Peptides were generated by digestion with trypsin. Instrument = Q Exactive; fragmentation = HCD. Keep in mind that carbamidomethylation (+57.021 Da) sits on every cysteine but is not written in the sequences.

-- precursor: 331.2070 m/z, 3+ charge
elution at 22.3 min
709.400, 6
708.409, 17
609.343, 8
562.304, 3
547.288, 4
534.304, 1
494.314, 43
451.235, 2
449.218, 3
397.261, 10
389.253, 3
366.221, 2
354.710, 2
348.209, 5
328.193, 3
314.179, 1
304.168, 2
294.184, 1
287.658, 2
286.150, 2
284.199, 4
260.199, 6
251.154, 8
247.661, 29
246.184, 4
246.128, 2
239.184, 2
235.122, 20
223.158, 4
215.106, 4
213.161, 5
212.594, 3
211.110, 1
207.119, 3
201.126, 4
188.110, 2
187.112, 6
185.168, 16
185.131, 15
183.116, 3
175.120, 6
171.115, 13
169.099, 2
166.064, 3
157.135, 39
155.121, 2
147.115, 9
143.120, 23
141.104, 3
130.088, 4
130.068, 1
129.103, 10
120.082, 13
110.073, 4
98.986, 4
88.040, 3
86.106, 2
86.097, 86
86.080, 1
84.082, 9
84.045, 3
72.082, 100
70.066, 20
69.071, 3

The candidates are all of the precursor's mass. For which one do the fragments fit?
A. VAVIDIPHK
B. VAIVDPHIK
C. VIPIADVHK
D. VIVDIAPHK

Choice B, VAIVDPHIK. The b and y ion matches total 5 for A, 10 for B, 2 for C and 2 for D.

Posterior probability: 0.99
Ion assignments:
P immonium	70.066
V immonium	72.082
K-NH3 immonium	84.082
L/I immonium	86.097
D immonium	88.040
H immonium	110.073
y1-H2O	129.103
y1-NH3	130.088
a2	143.120
y1	147.115
int(AI-CO)	157.135
b2	171.115
int(AI)	185.131
int(IV-CO)	185.168
int(VD-CO)	187.112
int(IV)	213.161
int(VD)	215.106
int(HI-CO)	223.158
int(PH)	235.122
y4^2+	247.661
int(HI)	251.154
y2	260.199
b3	284.199
int(IVD)	328.193
int(PHI)	348.209
y6^2+	354.710
y3	397.261
int(VDPH)	449.218
y4	494.314
y5	609.343
y6	708.409